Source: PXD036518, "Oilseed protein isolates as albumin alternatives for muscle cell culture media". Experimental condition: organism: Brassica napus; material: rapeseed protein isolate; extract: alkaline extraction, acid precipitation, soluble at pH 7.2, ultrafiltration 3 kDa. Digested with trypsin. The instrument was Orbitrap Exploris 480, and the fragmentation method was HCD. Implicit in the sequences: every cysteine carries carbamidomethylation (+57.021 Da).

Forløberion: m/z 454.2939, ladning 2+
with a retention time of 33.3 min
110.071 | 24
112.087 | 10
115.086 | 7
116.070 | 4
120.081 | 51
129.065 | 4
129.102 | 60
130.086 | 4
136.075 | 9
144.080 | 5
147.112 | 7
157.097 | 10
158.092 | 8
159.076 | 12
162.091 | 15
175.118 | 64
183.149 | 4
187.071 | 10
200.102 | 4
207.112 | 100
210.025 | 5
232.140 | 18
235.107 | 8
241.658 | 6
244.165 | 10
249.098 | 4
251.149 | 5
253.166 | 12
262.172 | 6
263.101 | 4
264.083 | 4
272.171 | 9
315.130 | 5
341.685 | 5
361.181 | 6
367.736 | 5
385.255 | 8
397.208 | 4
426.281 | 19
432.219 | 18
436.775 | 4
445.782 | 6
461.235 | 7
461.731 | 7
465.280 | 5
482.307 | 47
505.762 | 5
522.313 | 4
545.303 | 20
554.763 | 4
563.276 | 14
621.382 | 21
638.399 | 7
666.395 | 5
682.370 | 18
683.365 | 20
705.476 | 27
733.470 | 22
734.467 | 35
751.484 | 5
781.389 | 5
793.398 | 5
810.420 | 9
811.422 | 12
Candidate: GVIRPPLR - firm
Modified residues: none
Calculated monoisotopic mass: 906.5763 Da
Precursor mass error: -3.4 ppm
Share of listed intensity explained: 42%
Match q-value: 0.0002
Precursor neutral mass: 906.573 Da
Explained peaks:
- 175.118: y1
- 129.102: a2
- 482.307: y4
- 734.467: y6-NH3
- 705.476: a7
- 733.470: b7
- 621.382: y5-NH3
- 426.281: b4
- 253.166: b5-H2O++
- 112.087: R-NH3 immonium
- 157.097: b2
- 385.255: y3
- 158.092: y1-NH3
- 445.782: prec-NH3++
- 241.658: y4++
- 262.172: b5++
- 465.280: y4-NH3
- 367.736: y6-NH3++